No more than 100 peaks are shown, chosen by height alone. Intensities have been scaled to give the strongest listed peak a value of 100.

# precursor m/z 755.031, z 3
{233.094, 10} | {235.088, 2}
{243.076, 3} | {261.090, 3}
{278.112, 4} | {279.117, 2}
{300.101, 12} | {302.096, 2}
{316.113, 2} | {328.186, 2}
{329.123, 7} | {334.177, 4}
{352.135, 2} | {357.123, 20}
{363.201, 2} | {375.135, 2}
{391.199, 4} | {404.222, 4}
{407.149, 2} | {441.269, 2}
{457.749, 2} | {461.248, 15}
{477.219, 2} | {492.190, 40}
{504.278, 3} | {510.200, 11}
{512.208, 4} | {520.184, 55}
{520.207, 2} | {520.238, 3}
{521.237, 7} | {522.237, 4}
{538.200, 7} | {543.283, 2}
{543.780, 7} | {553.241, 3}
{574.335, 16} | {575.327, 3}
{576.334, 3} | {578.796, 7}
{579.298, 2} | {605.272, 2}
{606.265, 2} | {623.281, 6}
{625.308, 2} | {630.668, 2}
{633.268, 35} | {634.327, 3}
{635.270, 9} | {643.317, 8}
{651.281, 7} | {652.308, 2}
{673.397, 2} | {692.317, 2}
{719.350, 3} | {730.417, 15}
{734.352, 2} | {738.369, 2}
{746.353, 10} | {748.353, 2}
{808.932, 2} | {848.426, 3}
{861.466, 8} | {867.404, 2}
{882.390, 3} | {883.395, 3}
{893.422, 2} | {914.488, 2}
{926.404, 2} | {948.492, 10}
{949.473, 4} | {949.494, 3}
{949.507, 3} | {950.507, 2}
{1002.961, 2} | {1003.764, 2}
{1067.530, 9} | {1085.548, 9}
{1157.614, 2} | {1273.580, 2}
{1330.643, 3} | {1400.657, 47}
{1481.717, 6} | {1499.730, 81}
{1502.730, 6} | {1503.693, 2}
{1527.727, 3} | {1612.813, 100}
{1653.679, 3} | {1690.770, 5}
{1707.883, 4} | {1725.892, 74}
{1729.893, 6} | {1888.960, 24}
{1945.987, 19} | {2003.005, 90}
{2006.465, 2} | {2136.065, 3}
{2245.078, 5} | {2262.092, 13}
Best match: EMGGYLLVDEAHSMGVLGATGR
Est. probability: 99%
Chemical formula: C96H155N27O32S2
Cleavages seen: 18 of 21
Protein match: Serine palmitoyltransferase (spt, A0A0H3C7E9)
Position in protein: 202-223
Protein's organism: Caulobacter vibrioides
Fragment matches:
y16: 1612.813
y20: 2003.005
y15: 1499.730
y17: 1725.892
b5-18: 520.184
y14: 1400.657
b6-18: 633.268
y18: 1888.960
b4-18: 357.123
y19: 1945.987
y6: 574.335
y5: 461.248
y8: 730.417
b3-18: 300.101
a5: 510.200
a2: 233.094
y10: 948.492
b7-18: 746.353
y21^2: 1067.530
y11: 1085.548
y9: 861.466
y13^2: 643.317
b5: 538.200
b6: 651.281
y12^2: 578.796
y15-18: 1481.717
y17-18: 1707.883
internal GYL: 334.177
y4: 404.222
internal GGY: 278.112
internal GGYL: 391.199
y13-18^2: 634.327
b2-18: 243.076
b2: 261.090
y10 13C: 949.494
y12^2 13C: 579.298
y14-17^2: 692.317
internal LVD: 328.186
y11^2: 543.283
internal LLVD: 441.269
internal DEA: 316.113
b4: 375.135
y7: 673.397

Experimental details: The analysed material came from Caulobacter vibrioides NA1000. Recorded for this sample: strain: NA1000; material: whole cells. The sample was digested using trypsin. The mass spectrometer used for acquisition was timsTOF Pro.